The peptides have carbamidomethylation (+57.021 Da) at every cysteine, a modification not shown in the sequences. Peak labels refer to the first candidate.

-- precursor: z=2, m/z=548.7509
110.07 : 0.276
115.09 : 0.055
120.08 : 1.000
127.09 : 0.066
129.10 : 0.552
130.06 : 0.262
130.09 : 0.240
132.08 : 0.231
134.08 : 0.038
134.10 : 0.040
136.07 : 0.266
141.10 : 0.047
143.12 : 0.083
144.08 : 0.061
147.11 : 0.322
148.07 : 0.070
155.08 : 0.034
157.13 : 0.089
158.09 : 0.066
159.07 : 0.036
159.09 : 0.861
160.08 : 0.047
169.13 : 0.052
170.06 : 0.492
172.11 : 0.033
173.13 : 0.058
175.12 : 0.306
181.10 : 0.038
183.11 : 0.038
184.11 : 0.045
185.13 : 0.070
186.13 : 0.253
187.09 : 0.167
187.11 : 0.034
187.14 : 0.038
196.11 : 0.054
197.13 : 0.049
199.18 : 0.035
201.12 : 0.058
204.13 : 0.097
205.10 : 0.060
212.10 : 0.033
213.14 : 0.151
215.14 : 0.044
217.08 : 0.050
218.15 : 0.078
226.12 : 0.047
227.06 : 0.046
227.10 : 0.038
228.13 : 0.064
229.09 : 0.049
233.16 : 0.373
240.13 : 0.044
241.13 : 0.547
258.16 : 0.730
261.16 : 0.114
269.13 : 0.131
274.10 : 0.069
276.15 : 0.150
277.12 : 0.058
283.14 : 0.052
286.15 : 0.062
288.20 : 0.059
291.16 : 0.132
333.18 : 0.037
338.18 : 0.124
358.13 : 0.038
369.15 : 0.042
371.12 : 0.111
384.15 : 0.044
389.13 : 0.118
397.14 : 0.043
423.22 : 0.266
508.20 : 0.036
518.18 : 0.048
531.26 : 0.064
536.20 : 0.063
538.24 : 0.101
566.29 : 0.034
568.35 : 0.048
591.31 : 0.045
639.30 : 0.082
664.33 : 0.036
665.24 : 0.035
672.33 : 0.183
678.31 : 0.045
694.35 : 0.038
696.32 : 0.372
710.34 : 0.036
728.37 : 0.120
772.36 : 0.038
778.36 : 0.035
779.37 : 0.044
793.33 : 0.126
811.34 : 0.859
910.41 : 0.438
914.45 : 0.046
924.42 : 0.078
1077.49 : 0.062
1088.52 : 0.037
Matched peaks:
- y1, 147.11
- y2, 276.15
- y3, 423.22
- y4, 538.24
- y5, 639.30
- y6, 696.32
- y7, 811.34
- y8, 910.41
- b2, 286.15
- y1-H2O, 129.10
- y1-NH3, 130.09
- y6-H2O, 678.31
- y7-H2O, 793.33
- a2, 258.16
- internal GT, 159.07
- internal TD, 217.08
- internal DGT, 274.10
- internal FE, 277.12
- internal DGTD, 389.13
- imm(F), 120.08
- imm(W), 159.09
Shortlist:
* WVDGTDFEK (confident)
Molecular formula: C50H69N11O17; Bond coverage: 8 of 8; Order not shown by the fragments: none
Further peaks fit a co-eluting peptide: IFINNEWHNSVSGK [z=3] - y2 204.13, b2 261.16, y3 291.16, y6 591.31, y7 728.37, y8 914.45

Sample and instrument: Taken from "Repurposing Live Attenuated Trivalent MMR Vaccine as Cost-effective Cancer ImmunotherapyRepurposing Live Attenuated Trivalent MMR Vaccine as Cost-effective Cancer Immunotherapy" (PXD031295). This sample is of Mus musculus origin. Sample conditions: strain: Hepa 1-6 syngeneic tumor; material: tumor tissue, formalin-fixed paraffin-embedded. enzyme=trypsin. Note that the instrument was Orbitrap Exploris 480.